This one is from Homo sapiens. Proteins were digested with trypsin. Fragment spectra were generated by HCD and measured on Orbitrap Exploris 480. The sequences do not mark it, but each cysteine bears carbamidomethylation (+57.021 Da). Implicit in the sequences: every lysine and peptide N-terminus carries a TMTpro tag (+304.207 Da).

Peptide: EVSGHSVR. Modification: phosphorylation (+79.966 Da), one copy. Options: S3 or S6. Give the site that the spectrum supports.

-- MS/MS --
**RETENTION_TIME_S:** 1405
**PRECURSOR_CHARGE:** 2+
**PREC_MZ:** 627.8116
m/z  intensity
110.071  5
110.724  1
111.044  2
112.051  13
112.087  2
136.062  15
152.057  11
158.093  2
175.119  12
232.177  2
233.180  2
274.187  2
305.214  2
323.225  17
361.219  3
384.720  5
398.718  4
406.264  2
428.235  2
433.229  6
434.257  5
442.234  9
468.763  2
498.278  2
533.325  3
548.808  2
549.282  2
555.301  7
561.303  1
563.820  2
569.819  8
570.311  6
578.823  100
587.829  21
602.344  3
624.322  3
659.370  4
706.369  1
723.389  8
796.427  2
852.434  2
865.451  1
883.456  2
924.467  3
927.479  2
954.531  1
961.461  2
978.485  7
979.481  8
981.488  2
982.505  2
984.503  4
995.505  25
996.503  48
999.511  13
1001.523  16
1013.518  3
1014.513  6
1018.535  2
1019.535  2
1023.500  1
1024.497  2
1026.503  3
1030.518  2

So it is S3: EVS(+79.97)GHSVR. y3 at 361.219, y4 at 498.278 and y5 at 555.301 will fit S3 but will not fit S6.

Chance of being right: 0.99
Explained peaks: 578.823 -> parent-H3PO4 2+, 175.119 -> y1, 442.234 -> b6-H3PO4 2+, 723.389 -> y7-H3PO4, 555.301 -> y5, 110.071 -> immonium H, 434.257 -> b1, 659.370 -> b4-H3PO4, 398.718 -> b5-H3PO4 2+, 602.344 -> b3-H3PO4, 533.325 -> b2, 361.219 -> y3, 624.322 -> y6-H3PO4, 274.187 -> y2, 305.214 -> tag ion, 112.087 -> immonium R-NH3, 796.427 -> b5-H3PO4, 498.278 -> y4, 406.264 -> a1, 883.456 -> b6-H3PO4, 158.093 -> y1-NH3